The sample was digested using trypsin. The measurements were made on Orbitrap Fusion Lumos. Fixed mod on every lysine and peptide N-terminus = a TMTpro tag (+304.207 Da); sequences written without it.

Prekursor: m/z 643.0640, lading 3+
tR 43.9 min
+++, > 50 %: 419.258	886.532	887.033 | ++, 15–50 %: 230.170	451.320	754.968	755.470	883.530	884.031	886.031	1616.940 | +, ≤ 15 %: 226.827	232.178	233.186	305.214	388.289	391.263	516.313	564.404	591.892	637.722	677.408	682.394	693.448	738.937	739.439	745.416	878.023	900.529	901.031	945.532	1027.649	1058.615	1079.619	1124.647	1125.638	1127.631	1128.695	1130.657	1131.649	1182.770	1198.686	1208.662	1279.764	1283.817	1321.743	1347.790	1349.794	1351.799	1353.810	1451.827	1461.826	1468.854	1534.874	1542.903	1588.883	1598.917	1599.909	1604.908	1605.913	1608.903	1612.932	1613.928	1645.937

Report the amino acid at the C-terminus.
Lysine (K)

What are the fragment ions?
ion	m/z
y1 +K	451.320
y2 +I	564.404
y3 +E	693.448
y5 +GK	1182.770
y5++	591.892
y6 +T	1283.817
y8++ +PQ	754.968
b1 +N	419.258
b2 +P	516.313
b4 +QT	745.416
b7++ +GKE	682.394
b8++ +I	738.937
a1	391.263
internal PQTGKE	945.532
whole tag	305.214
b8++ 13C	739.439
y8++ 13C	755.470

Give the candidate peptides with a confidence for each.
NPQTGKEIK
P(correct): 99%

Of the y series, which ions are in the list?
y1, y2, y3, y5, y6 and y8.

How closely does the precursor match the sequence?
The theoretical value, m/z 643.0646, yields a relative error of -0.9 ppm.

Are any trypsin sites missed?
The peptide has 1, after K6.